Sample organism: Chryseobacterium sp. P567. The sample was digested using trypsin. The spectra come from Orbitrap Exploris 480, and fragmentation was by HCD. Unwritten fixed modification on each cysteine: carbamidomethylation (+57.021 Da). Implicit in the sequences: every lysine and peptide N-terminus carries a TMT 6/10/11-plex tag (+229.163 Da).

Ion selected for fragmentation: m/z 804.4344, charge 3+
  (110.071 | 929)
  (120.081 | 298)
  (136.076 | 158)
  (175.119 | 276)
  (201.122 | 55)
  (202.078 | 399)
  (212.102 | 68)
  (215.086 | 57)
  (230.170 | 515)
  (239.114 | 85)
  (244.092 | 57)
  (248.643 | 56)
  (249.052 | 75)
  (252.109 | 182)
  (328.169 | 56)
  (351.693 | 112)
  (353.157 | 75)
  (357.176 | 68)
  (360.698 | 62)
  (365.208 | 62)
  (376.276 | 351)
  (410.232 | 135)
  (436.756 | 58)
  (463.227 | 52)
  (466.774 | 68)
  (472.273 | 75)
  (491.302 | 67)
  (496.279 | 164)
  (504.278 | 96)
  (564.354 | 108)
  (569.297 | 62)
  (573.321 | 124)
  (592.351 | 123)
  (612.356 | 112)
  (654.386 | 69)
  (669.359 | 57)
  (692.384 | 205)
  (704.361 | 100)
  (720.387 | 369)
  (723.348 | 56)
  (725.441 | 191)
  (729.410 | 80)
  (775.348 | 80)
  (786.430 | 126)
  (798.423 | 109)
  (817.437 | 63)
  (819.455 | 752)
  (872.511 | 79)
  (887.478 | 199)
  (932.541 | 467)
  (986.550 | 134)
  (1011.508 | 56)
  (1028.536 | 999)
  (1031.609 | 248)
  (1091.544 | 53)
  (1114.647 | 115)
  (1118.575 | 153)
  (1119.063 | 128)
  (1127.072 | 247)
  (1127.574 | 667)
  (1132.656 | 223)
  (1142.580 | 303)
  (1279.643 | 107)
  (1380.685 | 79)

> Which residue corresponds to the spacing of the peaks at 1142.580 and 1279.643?
With a residue mass of 137.059, histidine (H) matches the gap of 137.063.

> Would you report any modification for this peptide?
Negative.

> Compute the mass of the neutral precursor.
M = (m/z − 1.00728) × 3 = 2410.281 Da.

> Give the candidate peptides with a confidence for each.
NQTFVIVTHNPNLAEITDR (0.99)

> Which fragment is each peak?
y9 1028.536 | immonium H 110.071 | b5 819.455 | tag ion 230.170 | b6 932.541 | b4 720.387 | y10 1142.580 | immonium F 120.081 | y1 175.119 | b7 1031.609 | b8 1132.656 | b10 2+ 692.384 | internal HN 252.109 | b3 573.321 | b8-H2O 1114.647 | p-H2O 3+ 798.423 | y11 1279.643 | y6 704.361 | y4 504.278 | internal TH 239.114 | y12 1380.685 | internal THN 353.157 | b2 472.273 | internal NP 212.102 | y7 817.437 | y9-NH3 1011.508 | internal VT 201.122

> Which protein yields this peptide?
ABC transporter ATP-binding protein (EG352_01975, A0AAD0YSW1, Chryseobacterium indologenes), residues 193 to 211 (not unique: other genes encoding it, 4).

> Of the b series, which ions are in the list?
b2, b3, b4, b5, b6, b7, b8 and b10.

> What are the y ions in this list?
y1, y4, y6, y7, y9, y10, y11 and y12.

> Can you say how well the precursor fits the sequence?
The theoretical m/z is 804.4342, which gives an error of +0.3 ppm.